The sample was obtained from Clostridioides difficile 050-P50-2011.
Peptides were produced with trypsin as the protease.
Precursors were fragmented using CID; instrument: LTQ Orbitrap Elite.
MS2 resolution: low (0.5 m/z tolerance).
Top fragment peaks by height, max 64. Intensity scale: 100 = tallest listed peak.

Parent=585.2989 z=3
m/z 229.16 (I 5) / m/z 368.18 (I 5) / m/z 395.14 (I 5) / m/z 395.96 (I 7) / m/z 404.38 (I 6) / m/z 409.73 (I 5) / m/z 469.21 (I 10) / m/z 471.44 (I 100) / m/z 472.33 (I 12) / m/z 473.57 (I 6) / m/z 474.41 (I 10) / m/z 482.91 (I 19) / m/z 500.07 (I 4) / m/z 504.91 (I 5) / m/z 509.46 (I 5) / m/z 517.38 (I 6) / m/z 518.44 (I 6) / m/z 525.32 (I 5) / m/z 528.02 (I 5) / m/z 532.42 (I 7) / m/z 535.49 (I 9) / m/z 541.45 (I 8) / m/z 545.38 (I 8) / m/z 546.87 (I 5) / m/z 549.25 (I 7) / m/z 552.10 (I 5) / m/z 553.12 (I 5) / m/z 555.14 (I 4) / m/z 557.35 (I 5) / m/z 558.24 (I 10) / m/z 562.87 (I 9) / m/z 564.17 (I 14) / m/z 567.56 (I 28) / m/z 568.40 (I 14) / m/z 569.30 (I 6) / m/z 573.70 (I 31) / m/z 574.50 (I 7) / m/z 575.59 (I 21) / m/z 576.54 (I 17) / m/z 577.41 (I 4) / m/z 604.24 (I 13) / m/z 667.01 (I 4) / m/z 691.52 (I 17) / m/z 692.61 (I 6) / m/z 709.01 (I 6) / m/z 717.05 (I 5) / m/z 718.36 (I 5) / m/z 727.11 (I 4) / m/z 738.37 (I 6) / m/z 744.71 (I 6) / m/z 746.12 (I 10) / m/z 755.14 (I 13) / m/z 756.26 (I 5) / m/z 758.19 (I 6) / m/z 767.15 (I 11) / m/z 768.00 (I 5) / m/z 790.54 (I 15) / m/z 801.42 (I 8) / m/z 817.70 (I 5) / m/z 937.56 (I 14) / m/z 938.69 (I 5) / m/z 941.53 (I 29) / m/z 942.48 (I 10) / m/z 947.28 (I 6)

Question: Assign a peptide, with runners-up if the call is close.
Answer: TM[Oxidation]INVNGAM[Oxidation]VSSITVGK, probability 0.99

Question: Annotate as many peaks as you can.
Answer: y4+ = 404.38, y5+ = 517.38, y6+ = 604.24, y7+ = 691.52, y8+ = 790.54, y8++ = 395.96, y9+ = 937.56, y9++ = 469.21, y10++ = 504.91, b9++ = 482.91, b5-H2O+ = 557.35, b5-NH3+ = 558.24, b15-H2O++ = 767.15, y7+ iso1 = 692.61, y9+ iso1 = 938.69

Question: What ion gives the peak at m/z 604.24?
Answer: That peak, m/z 604.24, is y6+: the last 6 residues (SITVGK), charge 1+.